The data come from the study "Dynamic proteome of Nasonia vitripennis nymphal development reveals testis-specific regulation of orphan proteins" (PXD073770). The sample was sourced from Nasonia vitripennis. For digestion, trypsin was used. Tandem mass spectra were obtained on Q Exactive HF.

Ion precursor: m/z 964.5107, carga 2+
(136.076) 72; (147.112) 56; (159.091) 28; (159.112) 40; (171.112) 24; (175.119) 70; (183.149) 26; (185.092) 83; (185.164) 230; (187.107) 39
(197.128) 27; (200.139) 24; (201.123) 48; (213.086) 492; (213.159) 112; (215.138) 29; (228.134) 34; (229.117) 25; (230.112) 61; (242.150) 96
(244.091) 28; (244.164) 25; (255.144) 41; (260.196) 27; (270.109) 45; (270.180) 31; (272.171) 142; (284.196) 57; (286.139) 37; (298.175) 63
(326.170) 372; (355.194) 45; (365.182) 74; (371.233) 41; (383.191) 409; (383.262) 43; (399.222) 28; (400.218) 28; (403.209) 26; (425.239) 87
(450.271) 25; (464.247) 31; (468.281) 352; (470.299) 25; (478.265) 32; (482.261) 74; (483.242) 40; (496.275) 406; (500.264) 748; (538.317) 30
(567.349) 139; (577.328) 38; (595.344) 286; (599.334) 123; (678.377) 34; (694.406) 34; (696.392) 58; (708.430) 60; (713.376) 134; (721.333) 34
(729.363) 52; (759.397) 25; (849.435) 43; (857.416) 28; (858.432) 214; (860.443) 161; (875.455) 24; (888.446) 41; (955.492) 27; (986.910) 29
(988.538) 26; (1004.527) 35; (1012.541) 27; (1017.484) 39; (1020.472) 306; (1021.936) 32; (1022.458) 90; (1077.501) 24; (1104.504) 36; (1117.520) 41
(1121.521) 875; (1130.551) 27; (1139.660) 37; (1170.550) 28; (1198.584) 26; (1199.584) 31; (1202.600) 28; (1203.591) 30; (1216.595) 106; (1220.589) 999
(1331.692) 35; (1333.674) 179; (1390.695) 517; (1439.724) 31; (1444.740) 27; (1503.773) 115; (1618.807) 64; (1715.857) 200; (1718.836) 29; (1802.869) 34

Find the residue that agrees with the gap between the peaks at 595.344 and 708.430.
The residue mass of leucine or isoleucine (L/I) is 113.084, which matches the gap of 113.086.

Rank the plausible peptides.
1) VIPDLGIVTC[+57.0215]FNVPMPR	99%

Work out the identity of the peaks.
int. LG at 171.11, y1 at 175.12, int. PD-CO at 185.09, a2 at 185.16, int. VP at 197.13, int. VT at 201.12, int. PD at 213.09, b2 at 213.16, int. DL at 229.12, y2-NH3 at 255.14, int. GIV at 270.18, y2 at 272.17, int. LGI at 284.20, int. DLG at 286.14, int. IPD at 326.17, int. PDLG at 383.19, int. LGIV at 383.26, int. DLGI at 399.22, y3 at 403.21, b4 at 425.24, y4-NH3 at 483.24, int. PDLGI at 496.28, y4 at 500.26, b5 at 538.32, a6 at 567.35, b6-H2O at 577.33, b6 at 595.34, y5 at 599.33, b7 at 708.43, y6 at 713.38, y15-H2O 2+ at 849.44, y15 2+ at 858.43, y7 at 860.44, y8 at 1020.47, y9-NH3 at 1104.50, y9 at 1121.52, y10 at 1220.59, y11 at 1333.67, y12 at 1390.70, y13 at 1503.77, y14 at 1618.81, y15 at 1715.86

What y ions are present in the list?
y1, y2, y3, y4, y5, y6, y7, y8, y9, y10, y11, y12, y13, y14 and y15.

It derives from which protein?
Chaoptin (A0A7M7GB86), residues 50 to 66; the same sequence is also encoded elsewhere (other genes: 3).

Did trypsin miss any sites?
No missed cleavages.